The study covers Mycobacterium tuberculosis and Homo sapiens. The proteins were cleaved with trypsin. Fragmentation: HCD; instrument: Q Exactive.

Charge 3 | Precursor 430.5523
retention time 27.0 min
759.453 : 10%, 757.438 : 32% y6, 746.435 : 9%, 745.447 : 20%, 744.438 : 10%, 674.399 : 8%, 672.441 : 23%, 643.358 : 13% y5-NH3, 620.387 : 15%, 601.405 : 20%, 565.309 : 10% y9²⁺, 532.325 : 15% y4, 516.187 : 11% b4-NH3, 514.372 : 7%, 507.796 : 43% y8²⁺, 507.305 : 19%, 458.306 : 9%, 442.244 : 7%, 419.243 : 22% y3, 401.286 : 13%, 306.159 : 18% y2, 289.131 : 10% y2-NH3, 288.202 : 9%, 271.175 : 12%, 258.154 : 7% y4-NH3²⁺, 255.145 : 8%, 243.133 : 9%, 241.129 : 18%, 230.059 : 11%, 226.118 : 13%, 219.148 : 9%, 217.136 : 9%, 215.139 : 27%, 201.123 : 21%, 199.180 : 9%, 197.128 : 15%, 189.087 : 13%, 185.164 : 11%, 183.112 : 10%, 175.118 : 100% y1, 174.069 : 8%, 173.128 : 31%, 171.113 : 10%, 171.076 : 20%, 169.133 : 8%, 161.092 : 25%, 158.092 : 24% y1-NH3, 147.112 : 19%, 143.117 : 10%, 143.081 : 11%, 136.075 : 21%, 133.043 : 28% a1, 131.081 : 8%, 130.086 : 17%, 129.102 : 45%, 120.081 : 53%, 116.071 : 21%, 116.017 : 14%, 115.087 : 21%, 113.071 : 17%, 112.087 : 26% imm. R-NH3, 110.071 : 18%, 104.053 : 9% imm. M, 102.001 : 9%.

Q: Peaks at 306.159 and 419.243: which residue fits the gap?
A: The peaks are 113.084 apart, matching leucine or isoleucine (L/I) with residue mass 113.084.

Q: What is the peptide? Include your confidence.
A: C[Carbamidomethyl]DTRPQLLMR
Estimated confidence: very high

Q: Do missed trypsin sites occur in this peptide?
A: Zero.